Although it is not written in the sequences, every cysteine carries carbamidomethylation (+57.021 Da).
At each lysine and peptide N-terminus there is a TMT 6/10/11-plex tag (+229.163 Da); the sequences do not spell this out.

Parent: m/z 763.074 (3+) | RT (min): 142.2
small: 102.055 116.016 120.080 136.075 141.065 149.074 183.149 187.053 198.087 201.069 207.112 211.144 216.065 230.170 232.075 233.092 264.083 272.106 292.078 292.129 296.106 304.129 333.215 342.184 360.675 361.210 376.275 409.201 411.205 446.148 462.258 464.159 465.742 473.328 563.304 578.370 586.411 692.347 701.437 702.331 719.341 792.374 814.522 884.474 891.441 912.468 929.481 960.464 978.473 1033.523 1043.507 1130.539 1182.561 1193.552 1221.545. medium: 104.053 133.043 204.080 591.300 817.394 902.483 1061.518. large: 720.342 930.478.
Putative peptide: MQDTSVSFGYQLDLPK (probable, 90%)
Mods: only the fixed ones | Molecular formula: C97[13C]8H165N21[15N]2O31S | Bonds covered: 10 of 15 | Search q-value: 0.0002 | Protein match: Translocase of outer mitochondrial membrane 40 (TOMM40, A0ABI7Y5E2) | Location: 346-361 | Precursor neutral mass: 2286.200 Da
Peak identities: immonium M (104.053) | immonium F (120.080) | immonium Y (136.075) | cleaved tag (230.170) | a1 (333.215) | b1 (361.210) | y1 (376.275) | y2 (473.328) | y3 (586.411) | y4 (701.437) | b5 (792.374) | y5 (814.522) | b6 (891.441) | b7-18 (960.464) | b7 (978.473) | b9 (1182.561)

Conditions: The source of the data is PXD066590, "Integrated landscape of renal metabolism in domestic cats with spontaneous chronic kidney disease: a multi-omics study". The origin of the sample is Felis catus. Sample conditions: material: kidney cortex. The proteins had been digested by trypsin. MS/MS acquired on Orbitrap Fusion Lumos.